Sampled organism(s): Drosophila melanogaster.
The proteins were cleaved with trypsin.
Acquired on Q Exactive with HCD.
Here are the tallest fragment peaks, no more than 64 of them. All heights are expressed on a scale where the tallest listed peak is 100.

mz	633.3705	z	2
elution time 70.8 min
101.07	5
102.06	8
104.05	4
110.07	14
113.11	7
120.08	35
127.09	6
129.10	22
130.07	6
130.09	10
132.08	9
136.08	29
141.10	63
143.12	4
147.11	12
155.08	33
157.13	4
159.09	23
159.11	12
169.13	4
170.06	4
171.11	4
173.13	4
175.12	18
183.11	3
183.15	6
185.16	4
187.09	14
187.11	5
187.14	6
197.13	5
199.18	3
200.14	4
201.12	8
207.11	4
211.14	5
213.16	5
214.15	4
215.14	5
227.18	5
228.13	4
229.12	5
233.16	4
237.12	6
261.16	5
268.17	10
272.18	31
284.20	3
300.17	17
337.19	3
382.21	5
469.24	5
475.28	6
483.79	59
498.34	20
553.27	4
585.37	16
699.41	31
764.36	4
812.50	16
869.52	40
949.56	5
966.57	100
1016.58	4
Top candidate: IWPGLNSPLIR [confident]
Modifications: none
Chemical formula: C60H96N16O14
Calculated monoisotopic mass: 1264.7292 Da
Precursor mass error: -2.2 ppm
Matched intensity: 57%
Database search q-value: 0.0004
Protein: Small ribosomal subunit protein uS5m (mRpS5, Q8SYP9)
Precursor neutral mass: 1264.726 Da
Residues the ladder does not order: I1-W2, P8-I10
Ions assigned: 127.09 (int. PG-CO) | 143.12 (int. GL-CO) | 155.08 (int. PG) | 159.09 (W immonium) | 171.11 (int. GL) | 175.12 (y1+) | 183.15 (int. PL-CO) | 199.18 (int. LI-CO) | 200.14 (int. LN-CO) | 211.14 (int. PL) | 227.18 (int. LI) | 228.13 (int. LN) | 268.17 (int. PGL) | 272.18 (a2+) | 300.17 (b2+) | 382.21 (int. PGLN) | 469.24 (int. PGLNS) | 475.28 (y9-NH3++) | 483.79 (y9++) | 498.34 (y4+) | 585.37 (y5+) | 699.41 (y6+) | 812.50 (y7+) | 869.52 (y8+) | 966.57 (y9+)